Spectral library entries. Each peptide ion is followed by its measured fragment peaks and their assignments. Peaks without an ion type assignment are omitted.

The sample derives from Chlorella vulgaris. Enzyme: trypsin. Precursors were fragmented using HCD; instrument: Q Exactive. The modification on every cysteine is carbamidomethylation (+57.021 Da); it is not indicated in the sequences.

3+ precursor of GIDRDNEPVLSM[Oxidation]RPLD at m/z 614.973
102.055	12	imm(E)
143.118	54	a2
169.133	39	int PV-CO
171.113	10	b2
173.128	6	int LS-CO
183.149	6	int PL-CO
197.128	23	int PV
201.123	11	int LS
211.145	6	int PL
227.102	10	int EP
272.136	12	int DR
344.180	10	y3
392.166	9	b7-NH3^2
400.680	8	b7^2
424.222	8	y7^2
440.692	6	b8-NH3^2
449.206	38	b8^2
500.284	11	y4
522.278	9	y9^2
583.322	12	y5-CH4SO
647.318	14	y5
654.280	7	b6-NH3
670.351	52	y6-CH4SO
672.311	10	b12^2
734.349	69	y6
772.356	30	a7
783.439	56	y7-CH4SO
800.352	100	b7
829.421	6	y7-H2O
847.432	65	y7
882.503	8	y8-CH4SO
946.504	10	y8
968.478	24	a9
996.474	38	b9
1043.556	7	y9
Reliability: 99%

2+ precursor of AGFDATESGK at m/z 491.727
101.071	5	a2
120.081	100	imm(F)
129.066	7	b2
129.102	6	y1-H2O
130.086	2	y1-NH3
147.113	3	y1
155.081	1	int AT-H2O
159.076	2	int DA-CO
173.092	1	int AT
177.102	13	int GF-CO
186.123	2	y2-H2O
187.071	2	int DA
204.134	7	y2
205.097	5	int GF
231.097	2	int TE
235.107	6	int FD-CO
263.102	11	int FD
270.108	2	int DAT-H2O
273.155	2	y3-H2O
276.134	2	b3
288.120	1	int DAT
291.166	20	y3
320.123	5	int GFD
391.162	3	b4
402.198	4	y4-H2O
420.208	8	y4
427.699	1	y8^2
503.249	1	y5-H2O
521.256	14	y5
574.282	2	y6-H2O
592.293	25	y6
689.308	4	y7-H2O
707.320	38	y7
854.390	7	y8
893.392	1	y9-H2O
911.411	10	y9
Reliability: 99%

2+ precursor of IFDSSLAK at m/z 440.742
120.081	100	imm(F)
129.102	23	y1-H2O
130.086	10	y1-NH3
147.113	18	y1
157.061	2	int SS-H2O
175.072	3	int SS
185.128	3	int LA
200.139	4	y2-H2O
201.124	7	y2-NH3
218.150	35	y2
233.165	55	a2
235.107	9	int FD-CO
261.159	9	b2
263.103	8	int FD
270.145	8	int SSL-H2O
272.087	20	int DSS-H2O
288.156	5	int SSL
290.097	11	int DSS
331.234	10	y3
332.124	3	int FDS-H2O
350.135	4	int FDS
359.193	3	int SSLA
376.187	2	b3
403.182	9	int DSSL
418.266	6	y4
437.166	4	int FDSS
505.298	32	y5
522.256	5	a5
532.237	4	b5-H2O
550.250	3	b5
602.312	3	y6-H2O
620.324	74	y6
749.376	3	y7-H2O
767.392	73	y7
Reliability: 99%

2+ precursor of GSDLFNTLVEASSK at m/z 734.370
102.055	28	imm(E)
120.081	100	imm(F)
127.050	24	b2-H2O
129.102	56	y1-H2O
130.086	16	y1-NH3
147.112	27	y1
234.145	13	y2
242.077	57	b3-H2O
260.087	63	b3
321.178	17	y3
373.173	12	b4
392.214	21	y4
503.243	12	y5-H2O
521.257	34	y5
620.326	24	y6
834.452	24	y8
931.472	13	y9-NH3
948.498	34	y9
1095.566	23	y10
Reliability: 99%

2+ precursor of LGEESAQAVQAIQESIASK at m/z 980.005
101.071	19	imm(Q)
102.055	28	imm(E)
129.102	22	y1-H2O
130.086	15	y1-NH3
147.113	19	y1
159.076	21	int SA
171.113	42	b2
187.071	54	int GE
200.102	26	int AQ
234.144	40	y2
242.150	15	int IQ
258.108	19	int QE
259.092	30	int EE
272.161	14	a3
287.134	19	int SAQ
299.170	23	int QAV
300.154	47	b3
305.181	76	y3
313.187	18	int QAI
316.113	45	int GEE
358.171	18	int SAQA
370.209	22	int AQAV
401.202	16	a4
403.144	12	int GEES
411.189	15	b4-H2O
418.265	23	y4
429.198	35	b4
505.297	56	y5
516.230	13	b5
569.252	21	b6-H2O
587.269	21	b6
634.342	43	y6
715.325	31	b7
744.391	12	y7-H2O
745.374	31	y7-NH3
762.397	68	y7
768.351	19	b8-H2O
769.338	14	b8-NH3
786.362	29	b8
875.483	48	y8
885.432	21	b9
946.518	71	y9
1056.569	12	y10-H2O
1057.555	40	y10-NH3
1074.578	100	y10
1173.647	88	y11
1244.683	84	y12
1355.716	22	y13-NH3
1372.740	44	y13
1443.779	27	y14
1530.810	23	y15
Reliability: 99%